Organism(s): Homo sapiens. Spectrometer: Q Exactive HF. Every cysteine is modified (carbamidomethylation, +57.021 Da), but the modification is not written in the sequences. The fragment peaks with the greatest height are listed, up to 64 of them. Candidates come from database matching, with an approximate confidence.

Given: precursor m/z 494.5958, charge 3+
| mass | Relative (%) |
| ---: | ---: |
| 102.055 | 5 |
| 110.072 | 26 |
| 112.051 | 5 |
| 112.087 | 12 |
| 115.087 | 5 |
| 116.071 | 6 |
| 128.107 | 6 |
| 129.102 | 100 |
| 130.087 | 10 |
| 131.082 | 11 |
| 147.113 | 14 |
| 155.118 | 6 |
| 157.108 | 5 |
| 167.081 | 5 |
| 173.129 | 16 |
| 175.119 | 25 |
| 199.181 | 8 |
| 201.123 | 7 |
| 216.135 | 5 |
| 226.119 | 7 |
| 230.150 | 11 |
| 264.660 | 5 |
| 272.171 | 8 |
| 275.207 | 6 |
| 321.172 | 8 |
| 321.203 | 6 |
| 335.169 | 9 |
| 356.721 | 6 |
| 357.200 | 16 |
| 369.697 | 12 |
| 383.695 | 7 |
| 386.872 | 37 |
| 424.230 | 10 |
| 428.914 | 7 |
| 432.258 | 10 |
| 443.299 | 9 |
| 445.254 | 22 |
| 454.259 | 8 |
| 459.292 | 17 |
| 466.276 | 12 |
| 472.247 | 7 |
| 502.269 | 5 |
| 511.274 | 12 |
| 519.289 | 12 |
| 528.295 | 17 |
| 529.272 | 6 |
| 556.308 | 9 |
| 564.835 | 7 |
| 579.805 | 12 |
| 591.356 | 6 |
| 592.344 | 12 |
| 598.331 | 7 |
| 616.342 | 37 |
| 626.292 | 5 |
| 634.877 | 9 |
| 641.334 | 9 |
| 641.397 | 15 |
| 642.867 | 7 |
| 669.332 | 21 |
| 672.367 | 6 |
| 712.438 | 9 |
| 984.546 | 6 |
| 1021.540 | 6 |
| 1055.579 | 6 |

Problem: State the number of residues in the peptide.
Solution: Residue count: 15.

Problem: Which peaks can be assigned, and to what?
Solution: {"y1": 147.113, "y2": 275.207, "y4": 459.292, "y4 2+": 230.150, "y5": 626.292, "y13 2+": 641.334, "b2": 201.123, "b8": 672.367, "y1-H2O": 129.102, "y1-NH3": 130.087, "y5-H3PO4 2+": 264.660, "y6-H3PO4": 641.397, "y6-H3PO4 2+": 321.203, "y7-H3PO4": 712.438, "y7-H3PO4 2+": 356.721, "y11-H3PO4": 984.546, "y12-H3PO4": 1055.579, "y13-H3PO4 2+": 592.344, "y14-H3PO4 2+": 642.867, "a2": 173.129}

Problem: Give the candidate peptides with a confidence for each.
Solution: VTKAGGSAALS(ph)PSKK, near certain

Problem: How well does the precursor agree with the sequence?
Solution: m/z calculated: 494.5956. Resulting error: +0.3 ppm.

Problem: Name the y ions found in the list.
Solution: y1, y2, y4, y5 and y13.

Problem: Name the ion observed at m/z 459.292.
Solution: m/z 459.292 is y4: the last 4 residues (PSKK), charge 1+.

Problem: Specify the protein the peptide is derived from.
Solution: Histone H1.10 (H1-10, Q92522), residues 21 to 35.